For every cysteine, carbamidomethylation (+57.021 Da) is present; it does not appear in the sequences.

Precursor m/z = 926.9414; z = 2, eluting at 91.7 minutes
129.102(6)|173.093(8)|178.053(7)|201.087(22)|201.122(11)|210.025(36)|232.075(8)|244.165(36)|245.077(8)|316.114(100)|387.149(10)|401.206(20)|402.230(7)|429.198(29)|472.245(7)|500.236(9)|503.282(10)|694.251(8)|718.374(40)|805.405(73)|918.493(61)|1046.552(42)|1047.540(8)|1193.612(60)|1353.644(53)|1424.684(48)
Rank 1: AEDIACFQLSGGTTGTPK
Confidence in the match: firm, 99%
Mods: only the fixed ones | Chemical formula: C78H125N21O29S | Monoisotopic mass: 1851.8673 Da | Precursor error: +0.5 ppm | Intensity explained: 90% | Cleavages seen: 12 of 17 | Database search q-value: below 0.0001 | Protein match: Pyochelin synthase PchD (pchD, Q9HWG3) | Precursor neutral mass: 1851.868 Da | Order not fixed by the main ion series: A1-E2, G11-T13, G15-T16, P17-K18
Fragment ions: b3+ at 316.114 | y9+ at 805.405 | y10+ at 918.493 | y12+ at 1193.612 | y13+ at 1353.644 | y14+ at 1424.684 | y11+ at 1046.552 | y8+ at 718.374 | y2+ at 244.165 | b4+ at 429.198 | b2+ at 201.087 | a4+ at 401.206 | int LS at 201.122 | y5+ at 503.282 | b5+ at 500.236 | int AC at 232.075 | a2+ at 173.093 | int ED at 245.077 | y4+ at 402.230 | y1-H2O+ at 129.102

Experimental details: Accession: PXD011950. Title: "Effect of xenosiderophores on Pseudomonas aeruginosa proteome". Species sampled: Pseudomonas aeruginosa PAO1. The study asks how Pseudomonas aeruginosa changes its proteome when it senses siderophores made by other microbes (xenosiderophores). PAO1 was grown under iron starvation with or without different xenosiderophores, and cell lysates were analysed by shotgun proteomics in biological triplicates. Recorded for this sample: strain: PAO1; material: cell lysate; medium: iron-starvation medium. For digestion, trypsin was used. Spectra were acquired on Q Exactive.